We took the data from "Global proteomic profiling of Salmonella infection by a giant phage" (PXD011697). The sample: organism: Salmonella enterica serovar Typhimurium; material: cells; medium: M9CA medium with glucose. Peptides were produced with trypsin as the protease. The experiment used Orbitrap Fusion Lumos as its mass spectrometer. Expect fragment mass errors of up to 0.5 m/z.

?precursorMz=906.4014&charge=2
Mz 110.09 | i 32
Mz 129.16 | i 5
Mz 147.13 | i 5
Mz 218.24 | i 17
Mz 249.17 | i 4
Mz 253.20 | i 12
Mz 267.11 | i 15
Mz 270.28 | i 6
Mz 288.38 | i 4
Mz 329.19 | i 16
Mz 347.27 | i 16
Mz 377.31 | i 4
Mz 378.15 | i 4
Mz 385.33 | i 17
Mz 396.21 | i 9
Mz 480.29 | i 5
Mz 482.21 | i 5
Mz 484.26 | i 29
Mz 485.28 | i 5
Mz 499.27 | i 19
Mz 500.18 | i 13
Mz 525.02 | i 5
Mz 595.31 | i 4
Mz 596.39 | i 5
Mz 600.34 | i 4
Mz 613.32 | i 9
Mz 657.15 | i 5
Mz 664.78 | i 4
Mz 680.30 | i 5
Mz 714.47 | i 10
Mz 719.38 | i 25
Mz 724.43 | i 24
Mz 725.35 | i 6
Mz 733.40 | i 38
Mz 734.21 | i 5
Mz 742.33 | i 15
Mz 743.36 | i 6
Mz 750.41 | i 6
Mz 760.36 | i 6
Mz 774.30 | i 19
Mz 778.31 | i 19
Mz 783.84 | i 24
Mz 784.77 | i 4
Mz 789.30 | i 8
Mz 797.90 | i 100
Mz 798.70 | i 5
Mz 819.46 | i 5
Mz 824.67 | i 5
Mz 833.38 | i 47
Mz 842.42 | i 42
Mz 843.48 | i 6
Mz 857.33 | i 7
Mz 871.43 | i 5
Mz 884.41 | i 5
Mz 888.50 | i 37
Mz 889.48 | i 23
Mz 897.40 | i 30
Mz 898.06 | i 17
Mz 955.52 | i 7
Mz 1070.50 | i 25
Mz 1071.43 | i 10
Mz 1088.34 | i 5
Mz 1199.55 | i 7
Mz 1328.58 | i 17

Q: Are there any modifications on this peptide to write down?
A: Yes. Modification list: carbamidomethylation on C7.

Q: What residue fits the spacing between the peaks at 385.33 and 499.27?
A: Observed 113.94, residue mass 114.04, matched to asparagine (N).

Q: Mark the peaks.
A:
ion	m/z
b13^2+	797.90
b14^2+	833.38
b12^2+	733.40
immonium H	110.09
parent-18^2+	897.40
y4	484.26
y9-17	1070.50
y6-17 or b12-18^2+	724.43
b4	499.27
y2	218.24
b3	385.33
b11	1328.58
y3-18	329.19
y3	347.27
b2-17	253.20
y12^2+	714.47
y5	613.32
b2	270.28
b5	596.39
b4-17	482.21
y1	147.13
y4 iso1	485.28
y1-18	129.16
b11^2+	664.78
y5-18	595.31

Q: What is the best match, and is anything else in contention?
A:
#1 LRDNPEC[+57.0215]ADQEHEAK (confidence 99%)

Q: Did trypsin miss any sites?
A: Missed after R2; count 1.

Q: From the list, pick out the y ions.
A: y1, y2, y3, y4, y5 and y12.

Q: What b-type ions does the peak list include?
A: b2, b3, b4, b5, b11, b12, b13 and b14.